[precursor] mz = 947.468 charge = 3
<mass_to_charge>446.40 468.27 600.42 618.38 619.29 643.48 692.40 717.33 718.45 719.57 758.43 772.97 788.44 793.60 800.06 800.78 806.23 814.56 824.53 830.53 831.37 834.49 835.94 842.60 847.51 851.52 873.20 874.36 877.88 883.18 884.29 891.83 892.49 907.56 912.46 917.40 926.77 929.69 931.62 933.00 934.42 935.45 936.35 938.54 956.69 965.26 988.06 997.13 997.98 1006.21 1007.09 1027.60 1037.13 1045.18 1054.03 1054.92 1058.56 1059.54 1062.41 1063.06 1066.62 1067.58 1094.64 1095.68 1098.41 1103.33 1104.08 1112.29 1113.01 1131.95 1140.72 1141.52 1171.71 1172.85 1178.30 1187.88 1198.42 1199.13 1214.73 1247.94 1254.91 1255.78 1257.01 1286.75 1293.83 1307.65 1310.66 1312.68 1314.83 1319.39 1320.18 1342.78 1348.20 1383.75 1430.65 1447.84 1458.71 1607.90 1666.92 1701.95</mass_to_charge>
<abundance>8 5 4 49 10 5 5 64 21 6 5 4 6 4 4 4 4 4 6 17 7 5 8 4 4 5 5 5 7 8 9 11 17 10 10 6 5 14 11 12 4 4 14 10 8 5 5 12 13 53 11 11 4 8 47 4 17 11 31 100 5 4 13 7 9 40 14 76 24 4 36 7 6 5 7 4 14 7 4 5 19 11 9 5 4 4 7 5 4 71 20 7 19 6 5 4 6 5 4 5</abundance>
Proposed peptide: HTSAAPTFVDLDQDGNLDLIVGDLEGK (confidence 99%)
Monoisotopic mass: 2839.3876 Da
Intensity explained: 50%
Cleavages seen: 14 of 26
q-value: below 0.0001
Measured neutral mass: 2839.382 Da
Order taken from the database: H1-A5, P6-V9, L11-D12, G15-N16, D18-L19, G22-D23, G26-K27
Ion assignments: y4 446.40; y6 618.38; y7 717.33; y8 830.53; y10 1058.56; y11 1171.71; y13 1342.78; y15^2+ 793.60; y17^2+ 907.56; y18^2+ 965.26; b5 468.27; b9 912.46; b10 1027.60; b13 1383.75; b13^2+ 692.40; b17^2+ 891.83; b19^2+ 1006.21; b20^2+ 1062.41; b21^2+ 1112.29; b23^2+ 1198.42; b24^2+ 1254.91; b25^2+ 1319.39; y6-H2O 600.42; b19-H2O^2+ 997.13; b21-H2O^2+ 1103.33; b22^2+ or b11 1140.72; y6 isotope 619.29; y7 isotope 718.45; y8 isotope 831.37; y10 isotope 1059.54

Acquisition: Organisms in this study: Bathymodiolus thermophilus and Bathymodiolus azoricus. Experimental condition: material: gill tissue. The digest was prepared with trypsin. Fragment masses are of low resolution, good to about 0.5 m/z.